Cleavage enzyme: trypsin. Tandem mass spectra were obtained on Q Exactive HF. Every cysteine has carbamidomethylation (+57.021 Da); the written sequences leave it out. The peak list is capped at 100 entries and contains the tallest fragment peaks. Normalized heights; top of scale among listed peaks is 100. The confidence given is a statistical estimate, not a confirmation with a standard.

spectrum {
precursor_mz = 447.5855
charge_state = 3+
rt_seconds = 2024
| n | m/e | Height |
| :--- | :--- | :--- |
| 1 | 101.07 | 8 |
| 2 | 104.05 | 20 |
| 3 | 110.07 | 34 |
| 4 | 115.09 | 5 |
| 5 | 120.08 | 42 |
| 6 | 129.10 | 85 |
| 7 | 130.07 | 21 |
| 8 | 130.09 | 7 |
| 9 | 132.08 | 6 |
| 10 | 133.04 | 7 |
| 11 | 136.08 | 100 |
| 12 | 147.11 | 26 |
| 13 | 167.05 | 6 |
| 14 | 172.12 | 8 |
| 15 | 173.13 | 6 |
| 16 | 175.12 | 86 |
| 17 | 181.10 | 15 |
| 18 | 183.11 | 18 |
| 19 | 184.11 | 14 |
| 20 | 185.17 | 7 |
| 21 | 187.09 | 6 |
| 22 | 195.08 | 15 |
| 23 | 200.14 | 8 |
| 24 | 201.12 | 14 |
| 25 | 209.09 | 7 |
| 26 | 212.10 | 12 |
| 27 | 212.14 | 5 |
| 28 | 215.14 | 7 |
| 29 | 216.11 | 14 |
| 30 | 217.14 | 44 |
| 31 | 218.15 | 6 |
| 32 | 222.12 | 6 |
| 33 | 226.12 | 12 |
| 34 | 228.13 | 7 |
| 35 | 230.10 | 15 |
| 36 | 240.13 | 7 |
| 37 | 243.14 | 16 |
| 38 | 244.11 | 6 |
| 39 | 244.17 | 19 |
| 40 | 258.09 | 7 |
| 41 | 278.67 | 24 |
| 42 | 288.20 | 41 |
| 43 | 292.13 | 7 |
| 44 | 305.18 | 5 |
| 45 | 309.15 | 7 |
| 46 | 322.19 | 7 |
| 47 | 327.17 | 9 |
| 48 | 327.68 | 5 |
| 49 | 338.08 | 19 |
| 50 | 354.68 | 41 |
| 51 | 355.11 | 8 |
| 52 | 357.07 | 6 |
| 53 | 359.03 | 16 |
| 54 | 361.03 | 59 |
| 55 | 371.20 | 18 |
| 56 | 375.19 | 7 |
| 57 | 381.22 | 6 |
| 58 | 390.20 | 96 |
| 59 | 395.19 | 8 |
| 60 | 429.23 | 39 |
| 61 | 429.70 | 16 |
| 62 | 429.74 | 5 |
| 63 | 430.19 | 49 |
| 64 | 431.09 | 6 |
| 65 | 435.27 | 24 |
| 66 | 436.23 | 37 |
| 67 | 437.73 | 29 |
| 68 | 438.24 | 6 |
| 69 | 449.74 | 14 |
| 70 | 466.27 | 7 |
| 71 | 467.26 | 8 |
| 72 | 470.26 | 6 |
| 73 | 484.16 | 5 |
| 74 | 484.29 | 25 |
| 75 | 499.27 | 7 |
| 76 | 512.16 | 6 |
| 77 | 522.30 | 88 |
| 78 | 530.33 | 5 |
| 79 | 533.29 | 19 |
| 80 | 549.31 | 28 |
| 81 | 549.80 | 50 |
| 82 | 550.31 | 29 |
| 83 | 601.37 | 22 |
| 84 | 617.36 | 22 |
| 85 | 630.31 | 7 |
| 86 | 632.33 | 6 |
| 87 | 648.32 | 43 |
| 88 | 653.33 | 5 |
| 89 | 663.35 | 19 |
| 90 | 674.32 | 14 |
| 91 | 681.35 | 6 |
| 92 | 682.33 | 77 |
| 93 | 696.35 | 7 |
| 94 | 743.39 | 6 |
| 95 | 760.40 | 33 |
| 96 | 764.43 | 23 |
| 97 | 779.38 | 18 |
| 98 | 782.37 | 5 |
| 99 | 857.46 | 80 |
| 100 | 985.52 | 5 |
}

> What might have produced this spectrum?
{"LNKQPPNINFR": "99%"}

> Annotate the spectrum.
[(101.07, "immonium Q"), (120.08, "immonium F"), (175.12, "y1"), (200.14, "a2"), (228.13, "b2"), (309.15, "int(PPN)"), (322.19, "y2"), (371.20, "int(NKQ)"), (429.23, "y7^2+"), (436.23, "y3"), (466.27, "b4-H2O"), (467.26, "b4-NH3"), (484.29, "b4"), (549.31, "y4"), (663.35, "y5"), (743.39, "y6-NH3"), (760.40, "y6"), (857.46, "y7"), (985.52, "y8")]

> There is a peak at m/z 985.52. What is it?
m/z 985.52 corresponds to y8, i.e. the last 8 residues (QPPNINFR), charge 1+.

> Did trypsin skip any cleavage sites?
1, C-terminal to K3.